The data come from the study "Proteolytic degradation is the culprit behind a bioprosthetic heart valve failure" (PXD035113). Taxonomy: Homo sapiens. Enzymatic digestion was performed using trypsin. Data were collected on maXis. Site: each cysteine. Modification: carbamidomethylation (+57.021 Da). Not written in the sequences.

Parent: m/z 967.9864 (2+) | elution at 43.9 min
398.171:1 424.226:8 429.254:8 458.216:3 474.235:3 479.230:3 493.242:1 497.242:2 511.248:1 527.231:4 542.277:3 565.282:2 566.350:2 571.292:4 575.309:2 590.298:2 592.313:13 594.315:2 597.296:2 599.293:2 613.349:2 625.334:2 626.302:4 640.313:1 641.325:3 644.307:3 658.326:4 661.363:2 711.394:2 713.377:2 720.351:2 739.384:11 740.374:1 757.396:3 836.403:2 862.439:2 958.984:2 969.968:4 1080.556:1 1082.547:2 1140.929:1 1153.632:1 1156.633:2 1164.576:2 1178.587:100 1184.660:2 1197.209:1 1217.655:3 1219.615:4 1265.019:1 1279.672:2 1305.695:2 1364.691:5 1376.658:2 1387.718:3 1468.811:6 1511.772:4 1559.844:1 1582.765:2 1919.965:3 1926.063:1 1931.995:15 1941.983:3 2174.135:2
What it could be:
  IFYFSVPPFAYEDIAR (confidence 0.90)
Theoretical neutral mass: 1933.9614 Da; Precursor mass error: -1.6 ppm; Bond coverage: 4 of 15; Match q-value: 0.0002; Species: Homo sapiens; Order not fixed by the main ion series: I1-Y3, P7-R16
Fragment matches: [(1178.587, "y(10)"), (739.384, "b(6)-H2O"), (424.226, "b(3)"), (1364.691, "y(12)"), (571.292, "b(4)"), (658.326, "b(5)"), (1511.772, "y(13)"), (479.230, "int(PFAY)"), (757.396, "b(6)"), (958.984, "prec-H2O++"), (497.242, "int(YFSV)"), (398.171, "int(YFS)"), (640.313, "b(5)-H2O"), (1080.556, "b(9)-H2O")]